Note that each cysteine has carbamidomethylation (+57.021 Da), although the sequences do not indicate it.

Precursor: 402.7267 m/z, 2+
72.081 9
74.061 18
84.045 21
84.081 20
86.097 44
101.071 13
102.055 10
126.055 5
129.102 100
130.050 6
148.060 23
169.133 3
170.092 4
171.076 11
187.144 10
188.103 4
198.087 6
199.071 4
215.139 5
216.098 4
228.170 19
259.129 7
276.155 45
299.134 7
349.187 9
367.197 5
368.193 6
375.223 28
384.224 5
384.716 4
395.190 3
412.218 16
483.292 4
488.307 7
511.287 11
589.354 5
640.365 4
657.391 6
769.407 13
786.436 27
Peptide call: QSTIVKE - almost certain
Modified residues: none; Molecular formula: C34H61N9O13; Calculated monoisotopic mass: 803.4389 Da; Precursor mass error: -0.0 ppm; Matched intensity: 64%; Backbone bonds with an ion: 5 of 6; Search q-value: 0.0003; Protein's organism: Homo sapiens
Assigned peaks:
ion	m/z
y1+	148.060
y2+	276.155
y3+	375.223
y4+	488.307
y5+	589.354
b2+	216.098
b6+	657.391
y1-H2O+	130.050
y2-NH3+	259.129
b2-H2O+	198.087
b2-NH3+	199.071
b3-H2O+	299.134
b4-H2O+	412.218
b5-H2O+	511.287
b6-NH3+	640.365
a1+	101.071
a2+	188.103
internal TI-CO	187.144
internal TI	215.139
internal VK	228.170
immonium V	72.081
immonium T	74.061
immonium E-H2O	84.045
immonium K-NH3	84.081
immonium L/I	86.097
immonium E	102.055

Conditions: Sample species: Homo sapiens. Affinity- and ion-exchange-purified Sgk3 was reduced, alkylated with iodoacetamide, digested with GluC in urea/ammonium bicarbonate, and desalted on C18 stagetips. Nano-LC on a C18 column with a 60 min gradient, then data-dependent HCD on a Q Exactive HF or HF-X. Conditions of this sample: strain: HEK 293T cells (expression host); material: purified recombinant Sgk3 protein; extract: GluC digest. Proteolysis was carried out with Glu-C. These are deconvoluted peaks, so an ion of higher charge, the precursor included, can appear at its 1+ m/z.